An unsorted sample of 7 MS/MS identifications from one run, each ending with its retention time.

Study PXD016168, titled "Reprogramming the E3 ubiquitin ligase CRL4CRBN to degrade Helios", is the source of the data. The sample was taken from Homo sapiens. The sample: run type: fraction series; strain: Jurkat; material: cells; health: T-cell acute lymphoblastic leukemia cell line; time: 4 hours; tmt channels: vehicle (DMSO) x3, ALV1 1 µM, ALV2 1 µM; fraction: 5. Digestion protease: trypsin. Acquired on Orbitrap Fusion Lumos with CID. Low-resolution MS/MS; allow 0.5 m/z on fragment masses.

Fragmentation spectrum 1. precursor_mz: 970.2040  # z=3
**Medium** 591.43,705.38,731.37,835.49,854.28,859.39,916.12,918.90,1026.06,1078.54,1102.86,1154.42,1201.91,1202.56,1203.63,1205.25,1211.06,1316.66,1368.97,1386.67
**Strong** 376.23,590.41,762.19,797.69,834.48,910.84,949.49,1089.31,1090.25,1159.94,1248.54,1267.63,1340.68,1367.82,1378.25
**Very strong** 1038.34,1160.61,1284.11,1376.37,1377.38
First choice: (+229.16)-LASTEQTELLASK(+229.16)EDEDTIK(+229.16)
ID confidence: 99%
Competing matches: none close
Peak assignments: y1 +K(+229.16) 376.23, y3 +TI 590.41, y4 +D 705.38, y5 +E 834.48, y6 +D 949.49, y7 +E 1078.54, y9 2+ +SK(+229.16) 762.19, y11 2+ +LA 854.28, y12 2+ +L 910.84, y14 2+ +TE 1026.06, y16 2+ +EQ 1154.42, y18 2+ +ST 1248.54, y19 2+ +A 1284.11, b5 731.37, b6 +Q 859.39, b9 +TEL 1202.56, b11 +LA 1386.67, b13 2+ +SK(+229.16) 916.12, b15 2+ +ED 1038.34, b16 2+ +E 1102.86, b17 2+ +D 1159.94, b18 2+ +T 1211.06, b19 2+ +I 1267.63, y3 13C 591.43, y5 13C 835.49
RT: 119.7 min

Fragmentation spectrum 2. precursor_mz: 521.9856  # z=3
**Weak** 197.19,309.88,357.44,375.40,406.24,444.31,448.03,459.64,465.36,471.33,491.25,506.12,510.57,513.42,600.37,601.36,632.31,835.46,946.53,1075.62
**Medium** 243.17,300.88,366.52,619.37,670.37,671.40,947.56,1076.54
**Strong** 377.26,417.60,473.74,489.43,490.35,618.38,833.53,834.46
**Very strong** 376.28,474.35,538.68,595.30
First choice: (+229.16)-LTPEYLELK(+229.16)
ID confidence: 90%
Competing matches: (+229.16)-M(+15.99)ELITILEK(+229.16) - 5%
Peak assignments (first sequence): y1 +K(+229.16) 376.28, y2 +L 489.43, y3 +E 618.38, y3 2+ 309.88, y4 2+ +L 366.52, y5 2+ +Y 448.03, b2 +(+229.16)-LT 444.31, b4 +PE 670.37, b5 +Y 833.53, b5 2+ 417.60, b6 +L 946.53, b6 2+ 473.74, b7 +E 1075.62, b7 2+ 538.68, b8 2+ +L 595.30, y2-H2O 471.33, y3-H2O 600.37, a3 513.42, y1 13C 377.26
RT: 146.1 min

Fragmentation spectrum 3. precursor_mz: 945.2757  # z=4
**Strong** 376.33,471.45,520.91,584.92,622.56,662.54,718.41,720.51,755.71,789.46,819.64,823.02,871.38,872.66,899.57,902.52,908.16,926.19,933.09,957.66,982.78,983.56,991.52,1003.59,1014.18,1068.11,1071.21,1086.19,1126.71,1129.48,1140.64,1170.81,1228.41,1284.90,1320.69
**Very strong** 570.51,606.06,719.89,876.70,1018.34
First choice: (+229.16)-K(+229.16)PEQVVALDAQNIVAVSC(+57.02)GEAHTLALNDK(+229.16)
ID confidence: 99%
Competing matches: none close
Peak assignments: y1 +K(+229.16) 376.33, y4 +LND 718.41, y5 +A 789.46, y6 +L 902.52, y7 +T 1003.59, y8 +H 1140.64, y13 2+ 823.02, y14 2+ +V 872.66, y15 2+ +A 908.16, y16 2+ +V 957.66, y17 2+ +I 1014.18, y18 2+ +N 1071.21, y20 2+ +AQ 1170.81, y21 2+ +D 1228.41, y22 2+ +L 1284.90, b4 2+ 471.45, b5 2+ +V 520.91, b6 2+ +V 570.51, b8 2+ +AL 662.54, b9 2+ +D 719.89, b10 2+ +A 755.71, b11 2+ +Q 819.64, b12 2+ +N 876.70, b13 2+ +I 933.09, b14 2+ +V 982.78, b15 2+ +A 1018.34, b16 2+ +V 1068.11, b22 3+ 926.19, b7 2+ or y15 3+ 606.06
RT: 182.8 min

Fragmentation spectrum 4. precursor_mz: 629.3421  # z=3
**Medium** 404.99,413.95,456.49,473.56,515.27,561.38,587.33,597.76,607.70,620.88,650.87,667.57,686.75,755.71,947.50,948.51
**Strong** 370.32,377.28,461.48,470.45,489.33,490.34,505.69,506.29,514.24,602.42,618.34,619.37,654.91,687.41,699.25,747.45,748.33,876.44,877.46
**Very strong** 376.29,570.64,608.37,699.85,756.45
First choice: (+229.16)-M(+15.99)HPQSLAEEEIK(+229.16)
ID confidence: 99%
Competing matches: none close
Peak assignments: y1 +K(+229.16) 376.29, y2 +I 489.33, y3 +E 618.34, y4 +E 747.45, y5 +E 876.44, y6 +A 947.50, y10 2+ 686.75, b2 +(+229.16)-M(+15.99)H 514.24, b4 2+ +PQ 370.32, b5 2+ +S 413.95, b6 2+ +L 470.45, b7 2+ +A 505.69, b8 2+ +E 570.64, b10 2+ +EE 699.25, b8-H2O 2+ 561.38, y11 2+ or b11 2+ 755.71, b2 13C 515.27, y3 13C 619.37
RT: 37.2 min

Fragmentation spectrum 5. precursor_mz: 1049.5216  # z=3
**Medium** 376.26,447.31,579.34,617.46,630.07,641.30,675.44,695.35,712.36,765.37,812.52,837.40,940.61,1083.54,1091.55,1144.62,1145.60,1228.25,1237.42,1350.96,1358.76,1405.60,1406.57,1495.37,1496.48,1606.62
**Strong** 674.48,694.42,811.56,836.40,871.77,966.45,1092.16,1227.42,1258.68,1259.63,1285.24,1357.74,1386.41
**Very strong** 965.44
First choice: (+229.16)-FSDDAAEPNNDAEALVNGFEHGGLAK(+229.16)
ID confidence: 99%
Competing matches: none close
Peak assignments: y1 +K(+229.16) 376.26, y2 +A 447.31, y4 +GL 617.46, y5 +G 674.48, y6 +H 811.56, y7 +E 940.61, y9 +GF 1144.62, y10 +N 1258.68, y10 2+ 630.07, y11 +V 1357.74, y15 2+ 871.77, y19 2+ 1091.55, y22 2+ +AAE 1227.42, b3 +(+229.16)-FSD 579.34, b4 +D 694.42, b5 +A 765.37, b6 +A 836.40, b7 +E 965.44, b11 1405.60, b21 2+ 1237.42, b24 2+ +GGL 1350.96, b25 2+ +A 1386.41, y19-NH3 2+ 1083.54, y5 13C 675.44, b4 13C 695.35, y6 13C 812.52, b6 13C 837.40, b7 13C 966.45, y9 13C 1145.60, y10 13C 1259.63, y11 13C 1358.76, b11 13C 1406.57
RT: 173.8 min

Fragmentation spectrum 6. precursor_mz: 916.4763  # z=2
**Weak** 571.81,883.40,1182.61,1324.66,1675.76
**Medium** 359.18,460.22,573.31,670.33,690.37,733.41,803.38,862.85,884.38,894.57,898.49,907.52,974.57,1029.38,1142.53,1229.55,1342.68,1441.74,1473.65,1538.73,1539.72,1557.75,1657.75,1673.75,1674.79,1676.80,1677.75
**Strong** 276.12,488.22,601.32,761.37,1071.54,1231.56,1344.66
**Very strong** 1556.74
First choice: (+229.16)-EELC(+57.02)PGNLSLVDTR
ID confidence: 99%
Competing matches: none close
Peak assignments: y2 +TR 276.12, y6 690.37, y7 +L 803.38, y9 +GN 974.57, y10 +P 1071.54, y11 +C(+57.02) 1231.56, y12 +L 1344.66, y13 +E 1473.65, b1 +(+229.16)-E 359.18, b2 +E 488.22, b3 +L 601.32, b4 +C(+57.02) 761.37, b7 +PGN 1029.38, b8 +L 1142.53, b9 +S 1229.55, b10 +L 1342.68, b11 +V 1441.74, b12 +D 1556.74, b13 +T 1657.75, b10-H2O 1324.66, b12-H2O 1538.73, a2 460.22, a3 573.31, a4 733.41, p-H2O 2+ 907.52, b12 13C 1557.75
RT: 104.1 min

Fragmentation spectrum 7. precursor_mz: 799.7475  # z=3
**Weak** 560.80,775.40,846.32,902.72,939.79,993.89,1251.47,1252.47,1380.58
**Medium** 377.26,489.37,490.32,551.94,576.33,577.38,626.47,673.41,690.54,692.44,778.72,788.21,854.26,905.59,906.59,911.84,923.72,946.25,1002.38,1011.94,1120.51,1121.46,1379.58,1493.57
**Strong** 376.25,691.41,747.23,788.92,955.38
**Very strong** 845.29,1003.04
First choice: (+229.16)-TEDNQSSEMQLTIDSLK(+229.16)
ID confidence: 99%
Competing matches: none close
Peak assignments: y1 +K(+229.16) 376.25, y2 +L 489.37, y3 +S 576.33, y4 +D 691.41, y6 +TI 905.59, b8 1120.51, b8 2+ 560.80, b9 +M 1251.47, b9 2+ 626.47, b10 +Q 1379.58, b10 2+ 690.54, b13 2+ +LTI 854.26, b15 2+ +DS 955.38, b16 2+ +L 1011.94, y4-H2O 673.41, b8-H2O 2+ 551.94, b15-H2O 2+ 946.25, b16-H2O 2+ 1002.38, b11 2+ or y11 2+ 747.23, y14 2+ or b14 2+ 911.84, y1 13C 377.26, y2 13C 490.32, y3 13C 577.38, y4 13C 692.44, y6 13C 906.59, b10 13C 1380.58
RT: 133.5 min